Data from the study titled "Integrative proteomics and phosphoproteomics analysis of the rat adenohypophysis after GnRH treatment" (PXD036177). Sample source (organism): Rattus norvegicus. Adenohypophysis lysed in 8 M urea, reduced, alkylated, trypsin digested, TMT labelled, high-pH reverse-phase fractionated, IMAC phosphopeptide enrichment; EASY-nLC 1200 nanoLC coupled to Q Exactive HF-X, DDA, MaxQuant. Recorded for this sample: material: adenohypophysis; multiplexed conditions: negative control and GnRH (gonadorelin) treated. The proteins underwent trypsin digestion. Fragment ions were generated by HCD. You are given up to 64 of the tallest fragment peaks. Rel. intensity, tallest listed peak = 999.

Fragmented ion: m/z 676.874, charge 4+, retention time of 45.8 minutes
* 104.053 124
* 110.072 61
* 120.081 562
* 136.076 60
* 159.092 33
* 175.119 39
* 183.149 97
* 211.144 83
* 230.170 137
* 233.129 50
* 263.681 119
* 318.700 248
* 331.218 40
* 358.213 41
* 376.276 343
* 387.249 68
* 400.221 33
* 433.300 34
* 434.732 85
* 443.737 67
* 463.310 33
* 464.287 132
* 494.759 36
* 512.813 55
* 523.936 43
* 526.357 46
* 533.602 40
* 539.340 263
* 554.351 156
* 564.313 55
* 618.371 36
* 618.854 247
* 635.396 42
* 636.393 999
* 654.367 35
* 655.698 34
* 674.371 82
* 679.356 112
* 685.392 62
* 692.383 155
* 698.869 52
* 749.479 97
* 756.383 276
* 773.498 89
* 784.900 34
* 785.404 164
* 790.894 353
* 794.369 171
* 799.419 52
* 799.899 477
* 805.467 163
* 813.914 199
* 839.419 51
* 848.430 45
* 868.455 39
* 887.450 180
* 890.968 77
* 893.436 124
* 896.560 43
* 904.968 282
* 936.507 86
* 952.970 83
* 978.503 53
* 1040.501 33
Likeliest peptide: [TMT6plex]-K[TMT6plex]GEPGPPDC[Carbamidomethyl]DSPLFLPYK[TMT6plex], probability 0.99
Modifications: a TMT 6/10/11-plex tag on the N-terminus, a TMT 6/10/11-plex tag on K1, carbamidomethylation on C9 and a TMT 6/10/11-plex tag on K18; Monoisotopic mass: 2703.4551 Da; Share of listed intensity explained: 62%; Bond coverage: 13 of 17; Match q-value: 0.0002; Protein's organism: Rattus norvegicus; Order taken from the database: K1-E3, P4-G5, P7-D8
Fragment assignments: {"636.393": "y3", "120.081": "imm. F", "799.899": "b11++", "790.894": "b11-H2O++", "376.276": "y1", "904.968": "b13++", "756.383": "b10++", "539.340": "y2", "318.700": "y3++", "618.854": "b8++", "230.170": "whole tag", "464.287": "b5++", "183.149": "PL-CO internal", "749.479": "y4", "773.498": "b3", "211.144": "PL internal", "387.249": "b3++", "136.076": "imm. Y", "512.813": "b6++", "978.503": "b14++", "698.869": "b9++", "839.419": "b12-H2O++", "848.430": "b12++", "358.213": "PLF internal"}